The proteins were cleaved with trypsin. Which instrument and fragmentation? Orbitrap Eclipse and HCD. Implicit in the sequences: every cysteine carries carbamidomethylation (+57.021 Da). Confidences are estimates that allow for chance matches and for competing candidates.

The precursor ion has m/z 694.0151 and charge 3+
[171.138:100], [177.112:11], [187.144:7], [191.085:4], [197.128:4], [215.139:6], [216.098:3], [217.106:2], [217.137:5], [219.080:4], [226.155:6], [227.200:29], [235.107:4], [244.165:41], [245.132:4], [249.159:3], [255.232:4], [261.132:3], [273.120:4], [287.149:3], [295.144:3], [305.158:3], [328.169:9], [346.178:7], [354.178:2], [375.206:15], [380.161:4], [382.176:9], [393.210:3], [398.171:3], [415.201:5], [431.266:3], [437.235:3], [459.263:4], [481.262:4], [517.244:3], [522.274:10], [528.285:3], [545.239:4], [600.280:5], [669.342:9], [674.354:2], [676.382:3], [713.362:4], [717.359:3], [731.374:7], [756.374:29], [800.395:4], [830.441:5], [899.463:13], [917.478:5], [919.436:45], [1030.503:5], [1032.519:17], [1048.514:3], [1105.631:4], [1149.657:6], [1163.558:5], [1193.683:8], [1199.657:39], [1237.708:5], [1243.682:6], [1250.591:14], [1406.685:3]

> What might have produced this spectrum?
ITMLSQGVSMLYSFFMPK - very high

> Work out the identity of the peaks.
- 919.436: y7
- 244.165: y2
- 756.374: y6
- 1032.519: y8
- 375.206: y3
- 1250.591: y10
- 899.463: b9-H2O
- 522.274: y4
- 669.342: y5
- 382.176: SFF internal
- 328.169: b3-H2O
- 731.374: b7
- 346.178: b3
- 187.144: a2
- 215.139: b2
- 226.155: y2-H2O
- 217.137: ML-CO internal
- 1030.503: b10-H2O
- 1163.558: y9
- 917.478: b9
- 830.441: b8
- 219.080: SM internal
- 713.362: b7-H2O
- 545.239: YSFF internal
- 235.107: SF internal
- 197.128: b2-H2O
- 459.263: b4
- 191.085: SM-CO internal
- 380.161: YSF-H2O internal
- 245.132: ML internal
- 273.120: SQG internal
- 1048.514: b10
- 528.285: b5-H2O
- 431.266: a4
- 1406.685: y12
- 216.098: SQ internal
- 398.171: YSF internal
- 295.144: FF internal
- 674.354: b6

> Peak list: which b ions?
b2, b3, b4, b6, b7, b8, b9 and b10.

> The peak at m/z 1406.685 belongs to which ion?
The ion observed at m/z 1406.685 is y12. It represents the last 12 residues (GVSMLYSFFMPK), charge 1+.

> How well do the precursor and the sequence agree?
Calculation gives m/z 694.0154, hence an error of -0.4 ppm.